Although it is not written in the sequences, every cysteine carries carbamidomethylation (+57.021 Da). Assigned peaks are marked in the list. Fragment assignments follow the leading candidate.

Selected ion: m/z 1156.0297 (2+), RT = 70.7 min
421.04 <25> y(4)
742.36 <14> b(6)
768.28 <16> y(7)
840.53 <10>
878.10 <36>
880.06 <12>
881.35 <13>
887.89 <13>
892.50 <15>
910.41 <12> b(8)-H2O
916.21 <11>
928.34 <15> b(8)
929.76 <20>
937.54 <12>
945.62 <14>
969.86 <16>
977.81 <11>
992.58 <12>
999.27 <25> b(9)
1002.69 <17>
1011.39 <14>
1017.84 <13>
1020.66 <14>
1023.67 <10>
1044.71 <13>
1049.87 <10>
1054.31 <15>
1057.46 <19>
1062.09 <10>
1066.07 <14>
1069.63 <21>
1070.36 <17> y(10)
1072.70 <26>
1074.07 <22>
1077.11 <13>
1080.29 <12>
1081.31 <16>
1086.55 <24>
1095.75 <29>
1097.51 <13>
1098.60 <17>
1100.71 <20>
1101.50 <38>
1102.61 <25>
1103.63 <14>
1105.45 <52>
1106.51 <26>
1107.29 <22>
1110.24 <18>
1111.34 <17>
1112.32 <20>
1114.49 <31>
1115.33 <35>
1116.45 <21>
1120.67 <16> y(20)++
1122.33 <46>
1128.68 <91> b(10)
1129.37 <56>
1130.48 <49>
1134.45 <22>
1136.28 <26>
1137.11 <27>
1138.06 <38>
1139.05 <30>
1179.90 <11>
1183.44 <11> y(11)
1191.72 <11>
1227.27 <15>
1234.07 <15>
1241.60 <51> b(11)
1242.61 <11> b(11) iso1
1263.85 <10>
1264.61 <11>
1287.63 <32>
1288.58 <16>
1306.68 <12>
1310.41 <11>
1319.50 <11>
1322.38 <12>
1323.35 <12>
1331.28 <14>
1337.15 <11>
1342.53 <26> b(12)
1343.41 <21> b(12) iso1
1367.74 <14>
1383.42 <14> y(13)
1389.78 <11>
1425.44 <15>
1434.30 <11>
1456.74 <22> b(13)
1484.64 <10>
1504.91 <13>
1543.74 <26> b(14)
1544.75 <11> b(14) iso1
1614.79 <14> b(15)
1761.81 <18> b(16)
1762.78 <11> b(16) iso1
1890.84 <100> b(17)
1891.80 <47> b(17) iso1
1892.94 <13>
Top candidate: AYHEQLSVAEITNSAFEPSSM, probability 99%
Mods: none
Elemental formula: C100H151N25O36S
Calculated monoisotopic mass: 2310.0474 Da
Mass error: -1.1 ppm
Share of listed intensity explained: 30%
Bond coverage: 12 of 20
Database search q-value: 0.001
Termini: one end was not made by the enzyme
Stretches of unproven order: Y2-L6, S7-V8, P18-M21

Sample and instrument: Proteolysis was carried out with trypsin. Fragmentation type: CID. Low-resolution MS/MS; allow 0.5 m/z on fragment masses.